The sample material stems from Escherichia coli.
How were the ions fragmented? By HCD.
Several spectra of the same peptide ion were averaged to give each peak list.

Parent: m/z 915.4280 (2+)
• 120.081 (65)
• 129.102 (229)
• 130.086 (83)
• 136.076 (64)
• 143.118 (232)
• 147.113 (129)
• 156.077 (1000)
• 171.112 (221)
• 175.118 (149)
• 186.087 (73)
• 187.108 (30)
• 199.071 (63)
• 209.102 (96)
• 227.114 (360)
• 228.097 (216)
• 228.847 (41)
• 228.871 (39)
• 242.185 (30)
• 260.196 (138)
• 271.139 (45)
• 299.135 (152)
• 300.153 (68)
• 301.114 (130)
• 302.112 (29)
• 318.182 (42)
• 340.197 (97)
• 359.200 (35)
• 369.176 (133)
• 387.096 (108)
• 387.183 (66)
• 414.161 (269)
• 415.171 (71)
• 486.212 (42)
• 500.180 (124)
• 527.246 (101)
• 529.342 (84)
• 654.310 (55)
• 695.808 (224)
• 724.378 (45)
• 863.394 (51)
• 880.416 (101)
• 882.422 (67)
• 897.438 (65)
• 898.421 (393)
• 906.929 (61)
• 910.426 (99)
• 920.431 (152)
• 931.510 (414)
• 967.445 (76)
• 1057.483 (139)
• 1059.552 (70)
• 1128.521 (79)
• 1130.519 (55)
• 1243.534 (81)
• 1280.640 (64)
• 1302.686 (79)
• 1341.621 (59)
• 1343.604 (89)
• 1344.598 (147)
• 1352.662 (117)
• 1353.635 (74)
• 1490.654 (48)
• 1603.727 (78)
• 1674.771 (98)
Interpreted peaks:
ion	m/z
y1	156.077
y2	227.114
y3	340.197
y7	863.394
y8	920.431
y9	1057.483
y10	1128.521
y11	1243.534
y12	1344.598
b2	171.112
b3	300.153
b4	387.183
b9	910.426
b10	967.445
b11	1130.519
b14	1490.654
b15	1603.727
b16	1674.771
y2-H2O	209.102
b4-H2O	369.176
b13-H2O	1341.621
a2	143.118
a9	882.422
parent-NH3++	906.929
SV internal	187.108
HGYQ internal	486.212
immonium Y	136.076
Suggested sequence: GIESVTDAHGYQTMLAH
Confidence in the match: firm
Could also be: none found
Monoisotopic mass: 1828.8414 Da
Order not shown by the fragments: G1-I2, Q12-M14